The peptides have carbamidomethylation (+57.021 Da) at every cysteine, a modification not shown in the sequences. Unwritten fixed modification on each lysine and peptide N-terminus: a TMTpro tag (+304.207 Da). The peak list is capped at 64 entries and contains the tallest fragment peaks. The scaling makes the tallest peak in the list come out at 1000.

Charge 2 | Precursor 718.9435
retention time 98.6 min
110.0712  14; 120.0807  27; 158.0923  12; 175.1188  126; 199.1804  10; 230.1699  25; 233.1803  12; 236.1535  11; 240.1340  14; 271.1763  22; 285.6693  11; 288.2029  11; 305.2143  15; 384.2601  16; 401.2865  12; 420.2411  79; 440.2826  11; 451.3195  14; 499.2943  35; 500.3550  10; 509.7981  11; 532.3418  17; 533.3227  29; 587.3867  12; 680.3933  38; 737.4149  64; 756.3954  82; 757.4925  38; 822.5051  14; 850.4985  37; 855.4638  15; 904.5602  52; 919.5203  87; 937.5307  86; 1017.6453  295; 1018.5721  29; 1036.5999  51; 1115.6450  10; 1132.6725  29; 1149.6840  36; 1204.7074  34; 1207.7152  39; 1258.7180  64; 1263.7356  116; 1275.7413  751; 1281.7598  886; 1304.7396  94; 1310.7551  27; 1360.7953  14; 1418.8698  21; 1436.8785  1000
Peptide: DLFGLSVLIR [high, 99%]
Mods: only the fixed ones
Molecular formula: C61[13C]7H114N14[15N]2O17
Mass error: +0.1 ppm
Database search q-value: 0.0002
Protein match: Long-chain fatty acid transport protein 1 (Slc27a1, P97849)
Species: Rattus norvegicus
Measured neutral mass: 1435.872 Da
Order not shown by the fragments: none
Peak identities: 175.12: y1, 288.20: y2, 401.29: y3, 500.36: y4, 587.39: y5, 757.49: y7, 904.56: y8, 1017.65: y9, 420.24: b1, 533.32: b2, 680.39: b3, 737.41: b4, 850.50: b5, 937.53: b6, 1036.60: b7, 1149.68: b8, 158.09: y1-NH3, 271.18: y2-NH3, 384.26: y3-NH3, 919.52: b6-H2O, 822.51: a5, 1436.88: parent, 120.08: imm F, 305.21: tag ion

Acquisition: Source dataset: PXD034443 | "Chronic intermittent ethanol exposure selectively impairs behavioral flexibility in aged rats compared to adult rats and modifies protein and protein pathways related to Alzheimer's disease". Source species: Rattus norvegicus. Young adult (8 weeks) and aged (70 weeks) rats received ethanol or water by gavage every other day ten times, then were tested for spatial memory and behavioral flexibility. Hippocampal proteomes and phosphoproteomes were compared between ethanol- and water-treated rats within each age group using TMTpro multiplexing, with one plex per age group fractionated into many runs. The sample was digested using trypsin. The data come from Q Exactive HF.